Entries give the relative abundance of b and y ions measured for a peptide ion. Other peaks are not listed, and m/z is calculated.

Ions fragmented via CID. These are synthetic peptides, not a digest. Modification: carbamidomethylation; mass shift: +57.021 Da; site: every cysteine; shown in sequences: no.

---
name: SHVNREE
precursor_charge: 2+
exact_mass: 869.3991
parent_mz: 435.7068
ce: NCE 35
productMz: [148.060,225.098,297.659,324.167,362.180,392.191,547.247,594.311,646.315,723.353]
intensity: [2,67,3,26,23,27,45,3,100,2]
ann: ["y1","b2","b5^2","b3","b6^2","y6^2","y4","b5","y5","b6"]

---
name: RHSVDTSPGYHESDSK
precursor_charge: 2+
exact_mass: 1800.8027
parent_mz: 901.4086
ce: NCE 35
productMz: [294.167,349.172,436.204,440.717,469.228,480.268,565.246,595.295,619.289,683.810,696.342,702.305,727.326,754.829,783.374,784.840,823.358,828.356,865.369,880.427,922.390,937.449,1019.443,1100.512,1106.475,1207.523,1237.571,1322.550,1366.613,1453.646,1508.650,1568.672,1645.709]
intensity: [3,1,10,1,4,4,8,82,4,14,7,19,5,2,28,100,2,15,3,3,4,5,31,28,6,49,17,3,14,1,5,9,2]
ann: ["b2","y3","y4","b8^2","b9^2","b4","y5","b5","b11^2","b12^2","b6","y6","b13^2","y14^2","b7","b14^2","y15^2","b15^2","y7","b8","y8","b9","y9","b10","y10","y11","b11","y12","b12","b13","y14","b14","y15"]

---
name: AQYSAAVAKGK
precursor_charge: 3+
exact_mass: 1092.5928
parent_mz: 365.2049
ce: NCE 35
productMz: [147.113,166.618,200.103,202.137,204.134,251.671,287.190,322.708,332.229,366.224,403.266,445.740,447.756,450.198,474.251,502.335,511.785,521.235,573.372,592.273,644.409]
intensity: [3,1,11,9,6,54,64,33,13,5,82,1,100,2,25,45,2,2,18,3,2]
ann: ["y1","y3^2","b2","y4^2","y2","y5^2","y6^2","y7^2","y3","y8^2","y4","b9^2","y9^2","b4","b10^2","y5","y10^2","b5","y6","b6","y7"]

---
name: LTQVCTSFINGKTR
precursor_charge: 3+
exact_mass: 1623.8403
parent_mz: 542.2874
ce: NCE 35
productMz: [215.139,288.167,343.198,344.709,442.266,461.283,512.283,575.326,592.298,602.297,641.832,675.348,703.344,705.862,725.872,756.385,937.445]
intensity: [8,2,4,2,7,5,10,2,36,1,49,2,1,100,1,21,1]
ann: ["b2","y5^2","b3","y6^2","b4","y4","y9^2","y5","y10^2","b5","y11^2","b12^2","b6","y12^2","b13^2","y13^2","b8"]

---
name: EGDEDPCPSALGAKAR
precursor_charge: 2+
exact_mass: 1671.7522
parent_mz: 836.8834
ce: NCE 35
productMz: [374.251,435.761,445.288,502.310,515.777,546.168,564.303,615.394,621.817,686.431,743.851,772.362,773.463,803.251,870.516,1030.546,1058.373,1127.599,1171.457,1242.626,1299.516,1498.648]
intensity: [2,2,2,10,4,19,95,10,7,24,10,11,7,9,50,4,2,100,3,4,1,1]
ann: ["y3","y9^2","y4","y5","y10^2","b5","y11^2","y6","y12^2","y7","y14^2","y15^2","y8","b7","y9","y10","b10","y11","b11","y12","b13","b15"]

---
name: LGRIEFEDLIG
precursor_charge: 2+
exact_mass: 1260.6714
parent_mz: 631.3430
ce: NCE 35
productMz: [189.123,327.214,417.234,440.298,480.743,537.285,546.277,569.341,574.801,593.827,693.345,716.409,845.452,960.479,1073.563]
intensity: [2,2,1,2,11,89,2,6,2,100,2,3,8,11,52]
ann: ["y2","b3","y4","b4","b8^2","b9^2","y5","b5","y10^2","b10^2","y6","b6","b7","b8","b9"]